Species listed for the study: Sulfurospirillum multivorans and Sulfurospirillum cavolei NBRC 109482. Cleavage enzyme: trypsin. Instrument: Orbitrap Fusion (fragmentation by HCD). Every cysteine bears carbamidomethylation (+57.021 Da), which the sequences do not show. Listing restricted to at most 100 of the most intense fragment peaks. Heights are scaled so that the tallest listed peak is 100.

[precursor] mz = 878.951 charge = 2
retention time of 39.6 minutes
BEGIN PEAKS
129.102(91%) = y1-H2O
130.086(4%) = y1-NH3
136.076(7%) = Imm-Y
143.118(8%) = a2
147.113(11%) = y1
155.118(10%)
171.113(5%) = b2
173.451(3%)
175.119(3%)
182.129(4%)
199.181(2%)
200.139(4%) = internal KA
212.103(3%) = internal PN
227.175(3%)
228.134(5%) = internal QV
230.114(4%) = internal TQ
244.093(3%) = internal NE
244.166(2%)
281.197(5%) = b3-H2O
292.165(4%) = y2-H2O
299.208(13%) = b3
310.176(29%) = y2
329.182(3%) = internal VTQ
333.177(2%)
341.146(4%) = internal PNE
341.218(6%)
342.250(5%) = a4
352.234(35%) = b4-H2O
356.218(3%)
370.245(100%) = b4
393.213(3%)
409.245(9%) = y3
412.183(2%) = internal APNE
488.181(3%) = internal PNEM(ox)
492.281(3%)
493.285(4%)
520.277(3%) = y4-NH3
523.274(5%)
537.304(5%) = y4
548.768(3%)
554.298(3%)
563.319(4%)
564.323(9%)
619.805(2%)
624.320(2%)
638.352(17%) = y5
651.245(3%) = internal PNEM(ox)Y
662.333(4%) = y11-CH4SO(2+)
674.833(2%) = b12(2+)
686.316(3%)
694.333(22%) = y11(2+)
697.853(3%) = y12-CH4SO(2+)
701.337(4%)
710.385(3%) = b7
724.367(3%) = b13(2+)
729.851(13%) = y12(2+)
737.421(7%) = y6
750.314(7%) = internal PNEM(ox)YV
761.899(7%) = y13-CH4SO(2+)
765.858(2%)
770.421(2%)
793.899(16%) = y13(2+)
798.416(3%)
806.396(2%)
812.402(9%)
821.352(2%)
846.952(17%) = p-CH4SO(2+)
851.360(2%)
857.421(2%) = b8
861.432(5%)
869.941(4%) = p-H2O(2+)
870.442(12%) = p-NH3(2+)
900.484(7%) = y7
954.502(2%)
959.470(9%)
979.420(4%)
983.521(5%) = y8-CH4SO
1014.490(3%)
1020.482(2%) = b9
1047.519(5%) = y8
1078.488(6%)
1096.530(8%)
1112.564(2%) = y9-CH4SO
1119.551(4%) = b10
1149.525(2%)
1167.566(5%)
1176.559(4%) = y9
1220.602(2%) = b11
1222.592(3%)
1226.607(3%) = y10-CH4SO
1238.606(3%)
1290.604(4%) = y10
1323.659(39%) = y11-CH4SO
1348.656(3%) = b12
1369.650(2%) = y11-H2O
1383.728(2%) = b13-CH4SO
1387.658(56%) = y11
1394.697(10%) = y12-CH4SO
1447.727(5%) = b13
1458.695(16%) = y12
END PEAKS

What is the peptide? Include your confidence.
- GLKAPNEM(ox)YVTQVYK - 99%